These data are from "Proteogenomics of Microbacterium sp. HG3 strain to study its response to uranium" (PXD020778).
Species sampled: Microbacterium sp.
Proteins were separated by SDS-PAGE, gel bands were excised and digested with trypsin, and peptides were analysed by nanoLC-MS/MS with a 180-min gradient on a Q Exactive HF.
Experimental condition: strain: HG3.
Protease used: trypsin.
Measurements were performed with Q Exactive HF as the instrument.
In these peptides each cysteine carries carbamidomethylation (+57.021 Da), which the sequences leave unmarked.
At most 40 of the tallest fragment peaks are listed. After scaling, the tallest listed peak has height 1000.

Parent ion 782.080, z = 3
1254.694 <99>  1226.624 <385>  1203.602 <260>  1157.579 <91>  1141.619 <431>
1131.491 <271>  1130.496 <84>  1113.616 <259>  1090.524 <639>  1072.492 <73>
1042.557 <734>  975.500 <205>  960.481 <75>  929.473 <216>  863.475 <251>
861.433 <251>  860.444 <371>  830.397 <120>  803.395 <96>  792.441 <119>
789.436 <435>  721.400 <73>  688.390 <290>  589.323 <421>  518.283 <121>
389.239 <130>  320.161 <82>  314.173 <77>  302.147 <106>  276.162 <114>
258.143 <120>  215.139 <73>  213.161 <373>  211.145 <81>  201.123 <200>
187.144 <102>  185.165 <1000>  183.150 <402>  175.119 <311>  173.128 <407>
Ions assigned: 173.128: int TV-CO; 185.165: a2; 187.144: int TL-CO; 201.123: int TV; 213.161: b2; 215.139: int TL; 258.143: y2-H2O; 314.173: int AEL; 389.239: y3; 518.283: y4; 589.323: y5; 688.390: y6; 789.436: y7; 975.500: y9; 1042.557: b9; 1090.524: y10; 1141.619: b10; 1203.602: y11; 1254.694: b11
Matches:
1. VLETLRDTNVLDDATVAELEK - 55%
2. VLDTLRETNVLDDATVAELEK - 45%
Observed mass: 2343.218 Da